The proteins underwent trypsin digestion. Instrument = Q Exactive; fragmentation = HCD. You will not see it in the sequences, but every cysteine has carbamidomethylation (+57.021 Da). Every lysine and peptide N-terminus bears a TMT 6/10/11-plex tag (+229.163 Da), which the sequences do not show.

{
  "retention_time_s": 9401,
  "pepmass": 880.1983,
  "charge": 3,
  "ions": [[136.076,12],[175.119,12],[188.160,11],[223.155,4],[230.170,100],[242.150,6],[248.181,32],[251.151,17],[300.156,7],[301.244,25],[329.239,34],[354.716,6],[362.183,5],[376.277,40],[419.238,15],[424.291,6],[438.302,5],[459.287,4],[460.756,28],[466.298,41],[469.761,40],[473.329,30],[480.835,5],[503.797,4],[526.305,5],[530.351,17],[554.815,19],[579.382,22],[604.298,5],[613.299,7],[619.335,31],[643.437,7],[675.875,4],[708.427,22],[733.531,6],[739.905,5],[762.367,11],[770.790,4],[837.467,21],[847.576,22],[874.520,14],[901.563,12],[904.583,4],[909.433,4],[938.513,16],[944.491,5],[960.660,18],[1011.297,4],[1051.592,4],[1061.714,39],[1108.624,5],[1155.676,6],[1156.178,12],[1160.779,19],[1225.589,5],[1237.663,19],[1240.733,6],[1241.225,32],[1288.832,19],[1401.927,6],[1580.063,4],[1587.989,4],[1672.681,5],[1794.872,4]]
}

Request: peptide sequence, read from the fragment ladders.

Converting the precursor at m/z 880.1983 (3+) to neutral mass gives 2637.573 Da.

Reading from the C-terminal end, the y series starts at water plus a proton (19.018):
y1 376.277: +357.259 = K(+229.16)
y2 733.531: +357.254 = K(+229.16)
y3 847.576: +114.045 = N
y4 960.660: +113.084 = L/I
y5 1061.714: +101.054 = T
y6 1160.779: +99.065 = V
y7 1288.832: +128.053 = Q
y8 1401.927: +113.095 = L/I
y ion 1587.989: +186.062 = a gap that fits W, or A + D, or E + G (order open)
Last y ion to MH+: 1050.59 = an unread stretch

The b ladder begins at 1.007 (a proton) and is read from the N-terminus:
b1 329.239: +328.232 = V with the terminal +229.16
b2 466.298: +137.059 = H
b3 579.382: +113.084 = L/I
b4 708.427: +129.045 = E
b5 837.467: +129.040 = E
b6 938.513: +101.046 = T
b7 1051.592: +113.079 = L/I
b8 1108.624: +57.032 = G
b9 1237.663: +129.039 = E

Match = VHLEETIGEIQVTLNKK, mass (calc.) = 2637.567 Da. The steps do not tell L from I, so the letters chosen there are not shown by the ladders.

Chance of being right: 99%
What each peak is:
internal-HL-CO 223.155
cleaved tag 230.170
internal-IQ 242.150
internal-HL 251.151
internal-IGE 300.156
a1 301.244
b1 329.239
b4^2+ 354.716
y1 376.277
b5^2+ 419.238
y3^2+ 424.291
a2 438.302
b6-H2O^2+ 460.756
b2 466.298
b6^2+ 469.761
y4^2+ 480.835
b7^2+ 526.305
b8^2+ 554.815
b3 579.382
b9^2+ 619.335
b10^2+ 675.875
b4 708.427
y2 733.531
b11^2+ 739.905
y16^3+ 770.790
b5 837.467
y3 847.576
prec-NH3^3+ 874.520
y12^2+ 901.563
b6 938.513
y4 960.660
b7 1051.592
y5 1061.714
b8 1108.624
y16^2+ 1155.676
y16^2+ M+1 1156.178
y6 1160.779
b9 1237.663
y7 1288.832
y8 1401.927
y10 1587.989